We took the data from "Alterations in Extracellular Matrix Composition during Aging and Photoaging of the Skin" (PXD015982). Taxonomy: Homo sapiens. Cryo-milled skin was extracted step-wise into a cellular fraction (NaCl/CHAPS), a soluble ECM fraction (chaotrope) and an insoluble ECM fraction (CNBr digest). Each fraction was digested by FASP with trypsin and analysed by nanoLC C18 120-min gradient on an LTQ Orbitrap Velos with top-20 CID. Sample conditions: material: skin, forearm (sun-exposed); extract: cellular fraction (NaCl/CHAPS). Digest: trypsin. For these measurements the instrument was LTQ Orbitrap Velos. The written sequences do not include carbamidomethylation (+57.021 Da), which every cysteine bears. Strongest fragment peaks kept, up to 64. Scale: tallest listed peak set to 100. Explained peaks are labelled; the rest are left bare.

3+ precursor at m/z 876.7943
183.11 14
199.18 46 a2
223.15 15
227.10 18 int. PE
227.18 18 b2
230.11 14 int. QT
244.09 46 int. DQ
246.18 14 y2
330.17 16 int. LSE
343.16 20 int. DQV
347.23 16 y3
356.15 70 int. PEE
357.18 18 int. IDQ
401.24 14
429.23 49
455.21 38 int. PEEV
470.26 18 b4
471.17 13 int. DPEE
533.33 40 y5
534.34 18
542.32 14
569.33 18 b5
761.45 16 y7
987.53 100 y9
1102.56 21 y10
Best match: LIDQVVQTALSETQDPEEVSVTVK
Est. probability: 0.90
Elemental formula: C113H190N28O43
Theoretical neutral mass: 2627.3542 Da
Share of listed intensity explained: 82%
Cleavages seen: 9 of 23
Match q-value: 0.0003
Order not fixed by the main ion series: D3-Q4, V6-Q14, P16-E17, E18-V19, S20-V21, V23-K24